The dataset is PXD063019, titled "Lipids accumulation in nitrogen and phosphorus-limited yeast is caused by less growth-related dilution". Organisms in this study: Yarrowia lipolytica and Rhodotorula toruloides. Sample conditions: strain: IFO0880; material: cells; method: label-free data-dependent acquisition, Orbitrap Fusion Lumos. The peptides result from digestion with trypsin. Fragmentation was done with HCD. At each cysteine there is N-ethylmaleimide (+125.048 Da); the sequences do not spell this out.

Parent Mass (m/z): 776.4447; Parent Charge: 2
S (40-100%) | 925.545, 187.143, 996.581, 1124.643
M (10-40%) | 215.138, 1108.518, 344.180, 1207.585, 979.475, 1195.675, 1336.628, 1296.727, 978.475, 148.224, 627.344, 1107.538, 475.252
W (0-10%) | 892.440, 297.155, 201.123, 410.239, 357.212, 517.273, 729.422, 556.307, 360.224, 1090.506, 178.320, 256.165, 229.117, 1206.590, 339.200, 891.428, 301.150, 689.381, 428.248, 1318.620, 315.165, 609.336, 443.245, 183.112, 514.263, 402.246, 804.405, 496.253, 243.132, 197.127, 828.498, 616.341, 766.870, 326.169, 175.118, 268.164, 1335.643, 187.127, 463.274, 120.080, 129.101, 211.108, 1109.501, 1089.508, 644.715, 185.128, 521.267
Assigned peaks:
| m/z | ion |
|---|---|
| 175.118 | y1 +R |
| 402.246 | y3 +NL |
| 517.273 | y4 +D |
| 616.341 | y5 +V |
| 729.422 | y6 +L |
| 828.498 | y7 +V |
| 925.545 | y8 +P |
| 463.274 | y8^2 |
| 996.581 | y9 +A |
| 1124.643 | y10 +Q |
| 1195.675 | y11 +A |
| 1296.727 | y12 +T |
| 256.165 | b3 +AAI |
| 357.212 | b4 +T |
| 428.248 | b5 +A |
| 556.307 | b6 +Q |
| 627.344 | b7 +A |
| 339.200 | b4-H2O |
| 410.239 | b5-H2O |
| 609.336 | b7-H2O |
| 185.128 | int(AI) |
| 187.143 | int(IT-CO) |
| 197.127 | int(PV) |
| 215.138 | int(IT) |
| 268.164 | int(APV) |
| 297.155 | int(QAP) |
| 301.150 | int(TAQ) |
Possible sequences:
- AAITAQAPVLVDNLR (very strong)
Elemental formula: C68H118N20O21
Error: -2.1 ppm
Intensity explained: 57%
Bonds covered: 11 of 14
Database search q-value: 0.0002
Neutral mass: 1550.875 Da
Peptide ends: one end was not made by the enzyme